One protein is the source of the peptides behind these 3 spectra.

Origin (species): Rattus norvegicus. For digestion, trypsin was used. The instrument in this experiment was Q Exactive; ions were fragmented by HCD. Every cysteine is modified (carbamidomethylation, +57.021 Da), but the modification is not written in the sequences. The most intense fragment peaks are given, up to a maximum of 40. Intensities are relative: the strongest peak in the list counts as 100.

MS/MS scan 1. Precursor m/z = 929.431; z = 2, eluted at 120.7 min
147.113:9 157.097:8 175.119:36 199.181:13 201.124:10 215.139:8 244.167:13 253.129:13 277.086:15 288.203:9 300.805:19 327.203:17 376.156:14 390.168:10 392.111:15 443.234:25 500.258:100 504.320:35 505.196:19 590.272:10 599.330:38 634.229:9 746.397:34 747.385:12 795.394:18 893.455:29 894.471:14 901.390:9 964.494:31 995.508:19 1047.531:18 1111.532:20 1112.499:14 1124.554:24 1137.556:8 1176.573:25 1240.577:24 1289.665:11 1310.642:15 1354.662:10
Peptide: LDM(ox)ELEM(ox)AFFVGPGNR
Chance of being right: 0.99
Interpreted peaks: y1 175.12, y4 443.23, y5 500.26, y6 599.33, y7 746.40, y8 893.46, y9 964.49, y10 1111.53, y11 1240.58, b3 376.16, b4 505.20, y10-CH4SO 1047.53, y11-CH4SO 1176.57, y12-CH4SO 1289.67, a2 201.12, internal VG 157.10, internal M(ox)E 277.09, internal M(ox)EL 390.17, internal DM(ox)E 392.11

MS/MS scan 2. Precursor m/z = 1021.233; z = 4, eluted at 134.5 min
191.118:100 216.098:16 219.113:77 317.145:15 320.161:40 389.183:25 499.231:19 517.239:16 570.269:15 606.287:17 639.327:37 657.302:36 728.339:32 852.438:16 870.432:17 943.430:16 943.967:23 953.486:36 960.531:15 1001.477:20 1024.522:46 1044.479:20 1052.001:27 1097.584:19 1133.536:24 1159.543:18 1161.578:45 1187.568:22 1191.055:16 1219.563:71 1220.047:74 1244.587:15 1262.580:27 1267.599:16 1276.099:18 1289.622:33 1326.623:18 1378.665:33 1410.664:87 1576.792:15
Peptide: AFTSQASATM(ox)HLPATIGDYTDFYSSLQHATNVGIM(ox)FR
Chance of being right: 0.99
Interpreted peaks: y5 639.33, y7 852.44, y8 953.49, y9 1024.52, y10 1161.58, y14 1576.79, y15 2+ 870.43, y16 2+ 943.97, y17 2+ 1001.48, y18 2+ 1052.00, y19 2+ 1133.54, y20 2+ 1191.06, y21 2+ 1219.56, y22 2+ 1276.10, y23 2+ 1326.62, y25 2+ 1410.66, y31 3+ 1159.54, b2 219.11, b3 320.16, b6 606.29, b12 1262.58, y9-CH4SO 960.53, y10-CH4SO 1097.58, y25-CH4SO 2+ 1378.67, b4-H2O 389.18, b5-H2O 517.24, a2 191.12, internal SQ 216.10, internal TSQ 317.15, internal TM(ox)HL 499.23

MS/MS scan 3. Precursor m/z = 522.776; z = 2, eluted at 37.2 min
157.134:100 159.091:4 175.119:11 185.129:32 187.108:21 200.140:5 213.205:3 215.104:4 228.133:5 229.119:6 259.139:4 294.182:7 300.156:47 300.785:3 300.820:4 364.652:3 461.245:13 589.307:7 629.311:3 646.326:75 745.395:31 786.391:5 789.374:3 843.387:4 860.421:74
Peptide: AIDVGQGQTR
Chance of being right: 0.99
Interpreted peaks: y1 175.12, y4 461.25, y5 589.31, y6 646.33, y7 745.40, y8 860.42, b2 185.13, b3 300.16, y2-NH3 259.14, y8-NH3 843.39, a2 157.13, internal DV-CO 187.11, internal DV 215.10, internal ID 229.12

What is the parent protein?
Fumarylacetoacetase (Fah, P25093).

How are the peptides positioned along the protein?
AFTSQASATMHLPATIGDYTDFYSSLQHATNVGIMFR (106-142), LDMELEMAFFVGPGNR (196-211), AIDVGQGQTR (372-381).

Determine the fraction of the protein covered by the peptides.
Coverage = 63/419 residues = 15%.